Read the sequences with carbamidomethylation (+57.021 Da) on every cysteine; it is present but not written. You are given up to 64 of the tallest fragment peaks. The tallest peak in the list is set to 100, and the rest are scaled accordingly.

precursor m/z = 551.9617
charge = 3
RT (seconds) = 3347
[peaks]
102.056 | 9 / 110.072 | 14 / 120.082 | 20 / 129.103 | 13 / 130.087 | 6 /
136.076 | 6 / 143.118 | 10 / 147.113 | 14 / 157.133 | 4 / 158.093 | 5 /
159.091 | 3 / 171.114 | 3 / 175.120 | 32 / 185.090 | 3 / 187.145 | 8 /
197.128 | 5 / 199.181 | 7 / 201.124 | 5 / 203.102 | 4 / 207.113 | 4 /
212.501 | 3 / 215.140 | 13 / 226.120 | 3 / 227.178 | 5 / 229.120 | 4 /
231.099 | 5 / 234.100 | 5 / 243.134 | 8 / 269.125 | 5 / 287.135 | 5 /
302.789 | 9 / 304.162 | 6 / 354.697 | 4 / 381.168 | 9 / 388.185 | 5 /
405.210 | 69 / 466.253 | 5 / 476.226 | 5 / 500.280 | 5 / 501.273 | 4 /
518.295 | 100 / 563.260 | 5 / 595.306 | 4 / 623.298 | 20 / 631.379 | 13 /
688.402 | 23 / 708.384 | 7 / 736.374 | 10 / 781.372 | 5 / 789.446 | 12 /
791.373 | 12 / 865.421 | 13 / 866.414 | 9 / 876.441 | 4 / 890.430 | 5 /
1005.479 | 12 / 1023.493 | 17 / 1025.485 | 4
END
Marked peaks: immonium E at 102.056 | immonium H at 110.072 | immonium F at 120.082 | internal-GI-CO at 143.118 | y1-NH3 at 158.093 | internal-GI at 171.114 | y1 at 175.120 | internal-IT-CO at 187.145 | a2 at 197.128 | internal-II-CO at 199.181 | internal-ET-CO at 203.102 | b2-H2O at 207.113 | internal-IT at 215.140 | internal-II at 227.178 | internal-ET at 231.099 | internal-IE at 243.134 | y2-NH3 at 287.135 | y2 at 304.162 | y3-NH3 at 388.185 | y3 at 405.210 | y4-H2O at 500.280 | y4-NH3 at 501.273 | y4 at 518.295 | b5 at 623.298 | y5 at 631.379 | y6 at 688.402 | a6 at 708.384 | b6 at 736.374 | y7 at 789.446 | b7 at 865.421 | b9-H2O at 1005.479 | b9 at 1023.493
Match: LE[Dehydrated]FHNIETGIITER
Confidence: 45%
Not ruled out: LEFHNIE[Dehydrated]TGIITER [5%]; something else [50%]
The doubt is over which residue is modified.

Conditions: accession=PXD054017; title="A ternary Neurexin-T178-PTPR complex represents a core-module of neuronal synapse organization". The study covers Mus musculus and Rattus norvegicus. Cleavage enzyme: trypsin. MS2 fragmentation method: HCD.